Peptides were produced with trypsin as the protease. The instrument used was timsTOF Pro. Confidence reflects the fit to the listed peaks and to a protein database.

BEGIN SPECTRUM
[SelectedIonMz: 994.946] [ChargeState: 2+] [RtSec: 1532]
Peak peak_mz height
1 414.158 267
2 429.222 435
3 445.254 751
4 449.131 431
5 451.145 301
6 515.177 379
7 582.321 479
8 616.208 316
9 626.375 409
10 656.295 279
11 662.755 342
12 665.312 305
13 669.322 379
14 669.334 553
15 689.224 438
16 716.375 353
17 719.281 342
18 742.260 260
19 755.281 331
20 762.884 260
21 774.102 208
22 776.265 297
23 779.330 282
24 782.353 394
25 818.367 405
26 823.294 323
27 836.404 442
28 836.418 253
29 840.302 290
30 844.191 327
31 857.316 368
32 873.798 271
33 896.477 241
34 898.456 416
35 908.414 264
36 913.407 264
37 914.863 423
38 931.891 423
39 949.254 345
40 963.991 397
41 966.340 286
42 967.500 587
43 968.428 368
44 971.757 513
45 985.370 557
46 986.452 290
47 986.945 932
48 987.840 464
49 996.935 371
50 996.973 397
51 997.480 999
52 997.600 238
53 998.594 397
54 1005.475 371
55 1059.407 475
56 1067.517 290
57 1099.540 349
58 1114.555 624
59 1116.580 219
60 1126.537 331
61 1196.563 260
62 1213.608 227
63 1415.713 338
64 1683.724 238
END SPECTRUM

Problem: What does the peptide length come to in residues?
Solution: Its length is 19 residues.

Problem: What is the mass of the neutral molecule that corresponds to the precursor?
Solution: That works out to 1987.877 Da: (m/z − 1.00728) × 2.

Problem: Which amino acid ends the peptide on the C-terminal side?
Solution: R = arginine.

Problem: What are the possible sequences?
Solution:
- SDDEQGGSVFAVQSHGVNR: almost certain

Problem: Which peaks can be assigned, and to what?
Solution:
445.254: y4
582.321: y5
669.334: y6
689.224: b7
762.884: y15-H2O²⁺
776.265: b8
836.418: y16²⁺
857.316: b9-H2O
896.477: y8
967.500: y9
986.452: precursor-NH3²⁺
1114.555: y10
1683.724: b17-NH3

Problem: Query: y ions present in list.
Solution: y4, y5, y6, y8, y9, y10 and y16.

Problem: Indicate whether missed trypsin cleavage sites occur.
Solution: No missed sites.

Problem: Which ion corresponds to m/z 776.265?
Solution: Peak at m/z 776.265, assigned b8: the first 8 residues (SDDEQGGS), charge 1+.

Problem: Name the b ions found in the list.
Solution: b7 and b8.